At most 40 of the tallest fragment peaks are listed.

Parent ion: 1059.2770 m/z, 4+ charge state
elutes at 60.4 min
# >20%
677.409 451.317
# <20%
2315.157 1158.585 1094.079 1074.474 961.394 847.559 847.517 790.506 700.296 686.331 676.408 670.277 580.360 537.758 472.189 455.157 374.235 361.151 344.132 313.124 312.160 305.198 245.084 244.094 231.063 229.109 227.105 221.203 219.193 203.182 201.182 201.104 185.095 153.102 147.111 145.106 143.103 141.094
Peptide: (itraq8)-C(mmts)SEGSFLLTTFPRPVTVEPMDQLDDEEGLPEK(itraq8), 0.90
Mods: an iTRAQ 8-plex tag on the N-terminus, methylthio (MMTS) blocking on C1 and an iTRAQ 8-plex tag on K32
Calculated monoisotopic mass: 4233.0781 Da
Share of listed intensity explained: 57%
Cleavages seen: 9 of 31
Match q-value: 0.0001
Source protein: Non-POU domain-containing octamer-binding protein (NONO, Q15233)
Neutral mass: 4233.079 Da
Labelled peaks:
451.317 y1
580.360 y2
670.277 b3
677.409 y3
700.296 int. PMDQLD
790.506 y4
847.517 y5
961.394 b6
1074.474 b7
2315.157 b18

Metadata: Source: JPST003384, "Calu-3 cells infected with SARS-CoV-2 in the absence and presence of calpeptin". organism=Homo sapiens. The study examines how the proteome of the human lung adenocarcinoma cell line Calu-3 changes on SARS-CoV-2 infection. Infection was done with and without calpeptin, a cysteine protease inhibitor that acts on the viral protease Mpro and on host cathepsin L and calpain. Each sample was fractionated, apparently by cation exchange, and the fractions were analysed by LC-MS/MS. Sample details: strain: Calu-3; material: cells. Digest: trypsin. Instrument for these spectra: TripleTOF 5600.